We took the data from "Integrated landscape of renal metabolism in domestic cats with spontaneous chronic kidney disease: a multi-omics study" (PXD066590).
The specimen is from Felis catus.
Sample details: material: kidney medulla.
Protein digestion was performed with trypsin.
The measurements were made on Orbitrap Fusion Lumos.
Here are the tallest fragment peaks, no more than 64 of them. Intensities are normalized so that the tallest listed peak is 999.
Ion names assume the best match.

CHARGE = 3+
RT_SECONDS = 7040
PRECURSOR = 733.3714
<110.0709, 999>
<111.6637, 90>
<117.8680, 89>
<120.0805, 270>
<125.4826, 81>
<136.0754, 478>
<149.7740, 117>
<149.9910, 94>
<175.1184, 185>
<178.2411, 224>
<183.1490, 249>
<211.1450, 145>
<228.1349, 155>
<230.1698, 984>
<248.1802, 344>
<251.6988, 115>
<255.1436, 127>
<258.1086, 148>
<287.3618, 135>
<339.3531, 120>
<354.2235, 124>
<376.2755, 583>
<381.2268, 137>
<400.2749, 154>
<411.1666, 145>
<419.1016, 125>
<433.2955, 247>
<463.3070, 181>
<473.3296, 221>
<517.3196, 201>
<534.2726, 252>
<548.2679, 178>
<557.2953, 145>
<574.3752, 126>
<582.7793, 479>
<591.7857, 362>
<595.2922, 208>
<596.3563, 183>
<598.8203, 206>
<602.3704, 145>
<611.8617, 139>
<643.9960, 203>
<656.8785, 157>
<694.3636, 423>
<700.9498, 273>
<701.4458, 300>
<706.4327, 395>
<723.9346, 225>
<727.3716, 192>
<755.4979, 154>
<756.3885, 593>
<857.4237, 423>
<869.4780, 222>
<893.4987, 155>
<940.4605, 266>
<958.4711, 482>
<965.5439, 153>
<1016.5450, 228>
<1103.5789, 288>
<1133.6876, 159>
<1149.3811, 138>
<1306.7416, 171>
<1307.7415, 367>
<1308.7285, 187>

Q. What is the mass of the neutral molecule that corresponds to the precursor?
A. 2197.092 Da [(m/z − 1.00728) × 3].

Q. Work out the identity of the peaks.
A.
376.2755	y(1) +K[+229.1629]
433.2955	y(2) +G
596.3563	y(3) +Y
756.3885	y(4) +C[+57.0215]
869.4780	y(5) +L
1016.5450	y(6) +F
1103.5789	y(7) +S
595.2922	b(3) +[+229.1629]-DYS
694.3636	b(4) +V
857.4237	b(5) +Y
958.4711	b(6) +T
548.2679	b(7)^2+ +H
591.7857	b(8)^2+ +S
940.4605	b(6)-H2O
582.7793	b(8)-H2O^2+
727.3716	precursor-H2O^3+
110.0709	immonium H
120.0805	immonium F
136.0754	immonium Y
230.1698	cleaved tag

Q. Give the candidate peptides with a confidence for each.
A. [+229.1629]-DYSVYTHSFLC[+57.0215]YGK[+229.1629], confident, 99%

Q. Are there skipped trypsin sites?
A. Zero missed sites.

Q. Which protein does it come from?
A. Ectonucleoside triphosphate diphosphohydrolase 1 (ENTPD1, A0ABI7WXF9), residues 299 to 312.

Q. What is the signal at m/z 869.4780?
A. m/z 869.4780 = y(5); the last 5 residues (LCYGK), charge 1+.